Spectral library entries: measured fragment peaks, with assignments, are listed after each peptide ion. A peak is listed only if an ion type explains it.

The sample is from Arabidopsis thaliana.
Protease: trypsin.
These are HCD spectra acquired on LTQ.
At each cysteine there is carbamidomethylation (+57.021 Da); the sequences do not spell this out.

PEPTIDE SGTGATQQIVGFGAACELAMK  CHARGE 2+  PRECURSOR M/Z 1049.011
101.071/7 [imm(Q)]
129.102/10 [y1-H2O]
130.086/7 [y1-NH3]
147.113/18 [y1]
212.102/6 [internal-TQ-H2O]
230.113/16 [internal-TQ]
257.123/7 [internal-QQ]
278.152/18 [y2]
285.118/9 [b4-H2O]
341.217/30 [internal-QIV]
349.189/24 [y3]
356.155/22 [b5-H2O]
358.171/16 [internal-TQQ]
374.165/17 [b5]
403.166/6 [internal-CEL]
457.202/20 [b6-H2O]
462.274/16 [y4]
471.257/6 [internal-TQQI]
475.212/13 [b6]
585.259/23 [b7-H2O]
591.318/10 [y5]
603.270/12 [b7]
713.319/23 [b8-H2O]
714.308/14 [b8-NH3]
731.328/24 [b8]
751.346/17 [y6]
822.383/16 [y7]
826.401/18 [b9-H2O]
844.413/20 [b9]
893.424/9 [y8]
925.474/9 [b10-H2O]
943.481/9 [b10]
950.440/48 [y9]
1097.510/17 [y10]
1154.530/100 [y11]
1253.598/73 [y12]
1366.683/29 [y13]
1477.715/10 [y14-NH3]
1494.742/14 [y14]
1723.857/6 [y16]
Estimated confidence: very high, 99%

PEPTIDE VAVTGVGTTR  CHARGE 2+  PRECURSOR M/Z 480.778
143.118/56 [a2]
171.113/98 [b2]
175.119/40 [y1]
240.134/17 [internal-VTG-H2O]
258.144/19 [internal-VTG]
270.180/13 [b3]
272.160/21 [internal-AVT]
416.225/23 [y4-H2O]
434.236/33 [y4]
533.303/13 [y5]
590.323/76 [y6]
691.372/100 [y7]
790.441/43 [y8]
861.473/22 [y9]
Estimated confidence: very high, 99%

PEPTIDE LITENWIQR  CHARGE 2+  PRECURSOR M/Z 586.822
101.071/12 [imm(Q)]
102.055/9 [imm(E)]
159.092/24 [imm(W)]
175.119/33 [y1]
199.180/100 [a2]
227.175/30 [b2]
303.175/13 [y2]
416.264/11 [y3]
716.385/23 [y5]
845.426/12 [y6]
946.474/79 [y7]
Estimated confidence: very high, 99%

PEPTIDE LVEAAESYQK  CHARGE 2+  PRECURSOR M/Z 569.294
101.071/6 [imm(Q)]
102.055/6 [imm(E)]
129.102/29 [y1-H2O]
130.086/8 [y1-NH3]
136.076/19 [imm(Y)]
147.113/21 [y1]
173.092/8 [internal-EA-CO]
185.164/100 [a2]
201.087/6 [internal-EA]
201.122/10 [internal-VE-CO]
213.159/40 [b2]
229.117/6 [internal-VE]
258.144/7 [y2-NH3]
275.171/9 [y2]
292.129/6 [internal-YQ]
342.200/6 [b3]
438.234/8 [y3]
525.266/16 [y4]
654.310/9 [y5]
725.347/13 [y6]
796.382/19 [y7]
907.416/8 [y8-H2O]
925.424/40 [y8]
1024.491/5 [y9]
Estimated confidence: very high, 99%

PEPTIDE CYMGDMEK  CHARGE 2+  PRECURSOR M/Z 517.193
104.053/23 [imm(M)]
129.102/46 [y1-H2O]
130.086/23 [y1-NH3]
133.043/37 [a1]
136.076/33 [imm(Y)]
147.113/46 [y1]
258.144/17 [y2-H2O]
276.155/14 [y2]
296.106/100 [a2]
304.095/14 [internal-MGD]
324.101/19 [b2]
407.195/16 [y3]
579.243/30 [y5]
710.284/45 [y6]
Estimated confidence: very high, 99%